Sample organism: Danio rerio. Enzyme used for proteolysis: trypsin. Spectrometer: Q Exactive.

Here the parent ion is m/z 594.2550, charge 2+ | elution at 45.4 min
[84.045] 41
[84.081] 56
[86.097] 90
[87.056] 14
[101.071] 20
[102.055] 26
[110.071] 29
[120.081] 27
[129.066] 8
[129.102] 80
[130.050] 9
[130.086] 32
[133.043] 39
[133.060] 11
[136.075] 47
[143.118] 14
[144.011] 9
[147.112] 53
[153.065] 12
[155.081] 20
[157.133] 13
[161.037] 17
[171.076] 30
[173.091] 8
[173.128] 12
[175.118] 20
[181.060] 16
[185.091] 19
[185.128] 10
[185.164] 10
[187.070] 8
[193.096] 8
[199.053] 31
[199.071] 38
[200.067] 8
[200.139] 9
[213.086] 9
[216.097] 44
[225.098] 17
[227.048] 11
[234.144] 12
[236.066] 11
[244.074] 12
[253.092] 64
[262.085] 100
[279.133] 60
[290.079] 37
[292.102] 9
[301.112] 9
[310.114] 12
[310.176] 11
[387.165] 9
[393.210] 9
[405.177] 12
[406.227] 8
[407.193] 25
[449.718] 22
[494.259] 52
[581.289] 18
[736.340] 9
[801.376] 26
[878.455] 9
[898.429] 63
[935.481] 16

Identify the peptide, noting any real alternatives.
1) C[Carbamidomethyl]EPGYSPSYK (0.99)

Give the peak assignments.
* 147.112 = y1+
* 310.176 = y2+
* 494.259 = y4+
* 581.289 = y5+
* 801.376 = y7+
* 898.429 = y8+
* 449.718 = y8++
* 290.079 = b2+
* 129.102 = y1-H2O+
* 130.086 = y1-NH3+
* 133.043 = a1+
* 262.085 = a2+
* 405.177 = int(PGYS)
* 84.045 = imm E-H2O
* 84.081 = imm K-NH3
* 102.055 = imm E
* 136.075 = imm Y

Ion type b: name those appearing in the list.
b2.

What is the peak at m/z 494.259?
Assignment for m/z 494.259: y4+, i.e. the last 4 residues (PSYK), charge 1+.

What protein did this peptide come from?
Cathepsin B (ctsba, Q6PH75), residues 210 to 219.